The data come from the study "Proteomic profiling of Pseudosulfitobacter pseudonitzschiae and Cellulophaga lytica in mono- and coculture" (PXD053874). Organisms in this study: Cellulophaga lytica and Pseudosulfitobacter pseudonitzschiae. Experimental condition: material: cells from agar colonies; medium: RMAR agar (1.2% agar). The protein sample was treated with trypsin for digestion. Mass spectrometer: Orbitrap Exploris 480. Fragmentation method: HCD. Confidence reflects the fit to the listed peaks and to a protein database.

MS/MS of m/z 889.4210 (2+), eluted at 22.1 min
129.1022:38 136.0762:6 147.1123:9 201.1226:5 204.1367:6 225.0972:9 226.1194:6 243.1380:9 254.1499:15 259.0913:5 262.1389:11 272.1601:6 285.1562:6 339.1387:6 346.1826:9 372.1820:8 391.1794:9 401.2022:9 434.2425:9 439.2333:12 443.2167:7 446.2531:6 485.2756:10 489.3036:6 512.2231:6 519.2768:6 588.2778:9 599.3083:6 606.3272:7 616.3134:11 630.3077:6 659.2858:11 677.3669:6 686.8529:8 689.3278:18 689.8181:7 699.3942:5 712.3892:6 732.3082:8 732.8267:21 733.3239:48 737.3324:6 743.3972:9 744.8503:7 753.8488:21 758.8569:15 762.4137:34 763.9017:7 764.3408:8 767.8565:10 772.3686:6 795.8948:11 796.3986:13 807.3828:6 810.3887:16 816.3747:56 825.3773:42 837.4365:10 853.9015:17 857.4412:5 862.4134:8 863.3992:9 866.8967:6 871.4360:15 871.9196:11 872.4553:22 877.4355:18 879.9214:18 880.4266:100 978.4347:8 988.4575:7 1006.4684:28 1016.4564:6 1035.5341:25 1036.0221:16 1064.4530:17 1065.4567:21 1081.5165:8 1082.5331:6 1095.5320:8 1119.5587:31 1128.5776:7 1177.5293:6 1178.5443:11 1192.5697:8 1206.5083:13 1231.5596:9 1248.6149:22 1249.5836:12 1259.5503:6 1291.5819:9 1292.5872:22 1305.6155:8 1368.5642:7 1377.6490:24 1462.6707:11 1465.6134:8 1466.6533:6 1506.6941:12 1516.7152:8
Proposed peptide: ASLEEELEDSRKEDK
Confidence: 90%
PTMs: none
Molecular formula: C72H120N20O32
Intensity explained: 44%
Protein match: oxoglutarate dehydrogenase (succinyl-transferring) (Celly_1820, F0RC09)
Position in protein: 492-506
Precursor neutral mass: 1776.827 Da
Annotated peaks:
y1-18	129.1022
y1	147.1123
internal SL	201.1226
b3-18	254.1499
internal EE	259.0913
y2	262.1389
b3	272.1601
y3	391.1794
b4	401.2022
y4	519.2768
b6	659.2858
y11(2+)	689.3278
y12-18(2+)	744.8503
y12(2+)	753.8488
b13(2+)	758.8569
y6	762.4137
b7	772.3686
y13(2+)	810.3887
b14(2+)	816.3747
y14(2+)	853.9015
y7	877.4355
parent-18(2+)	880.4266
y8-18	988.4575
y8	1006.4684
y9	1119.5587
y10-17	1231.5596
y10	1248.6149
y11	1377.6490
y12	1506.6941
b13	1516.7152